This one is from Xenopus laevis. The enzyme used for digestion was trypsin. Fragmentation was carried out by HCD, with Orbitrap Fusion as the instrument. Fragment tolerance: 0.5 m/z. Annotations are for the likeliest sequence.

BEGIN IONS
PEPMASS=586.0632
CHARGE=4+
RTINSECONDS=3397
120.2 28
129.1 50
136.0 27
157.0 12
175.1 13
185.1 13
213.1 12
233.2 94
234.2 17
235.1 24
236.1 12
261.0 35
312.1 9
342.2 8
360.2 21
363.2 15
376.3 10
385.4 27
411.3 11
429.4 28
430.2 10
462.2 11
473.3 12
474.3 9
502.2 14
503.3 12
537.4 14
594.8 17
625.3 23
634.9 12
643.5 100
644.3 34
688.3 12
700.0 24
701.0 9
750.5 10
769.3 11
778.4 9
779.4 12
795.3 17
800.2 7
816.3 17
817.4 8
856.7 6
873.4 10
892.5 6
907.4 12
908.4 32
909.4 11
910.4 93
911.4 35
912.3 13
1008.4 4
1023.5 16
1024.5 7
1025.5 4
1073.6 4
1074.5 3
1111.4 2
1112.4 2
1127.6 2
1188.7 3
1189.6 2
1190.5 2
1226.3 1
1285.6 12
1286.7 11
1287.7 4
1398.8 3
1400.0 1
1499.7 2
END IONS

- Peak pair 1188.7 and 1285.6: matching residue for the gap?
  Delta = 96.9; match: proline (P) (residue mass 97.1).

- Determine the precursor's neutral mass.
  Applying (m/z − 1.00728) × 4 yields 2340.224 Da.

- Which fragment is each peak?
  175.1 (y1) | 312.1 (y2) | 411.3 (y3) | 688.3 (y5) | 816.3 (y6) | 1073.6 (y8) | 537.4 (y8++) | 1188.7 (y9) | 594.8 (y9++) | 1285.6 (y10) | 643.5 (y10++) | 429.4 (y10+++) | 1398.8 (y11) | 1499.7 (y12) | 750.5 (y12++) | 800.2 (y13++) | 129.1 (a2) | 136.0 (imm. Y) | 817.4 (y6 13C) | 1074.5 (y8 13C) | 1189.6 (y9 13C) | 1286.7 (y10 13C) | 1400.0 (y11 13C)

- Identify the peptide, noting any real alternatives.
  GVPYVINVTLPDEKQNYVHR
Assignment confidence: secure, 99%

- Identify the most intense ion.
  m/z 643.5 is y10++: the last 10 residues (PDEKQNYVHR), charge 2+.

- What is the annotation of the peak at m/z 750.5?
  The peak at m/z 750.5 is assigned to y12++, which represents the last 12 residues (TLPDEKQNYVHR), charge 2+.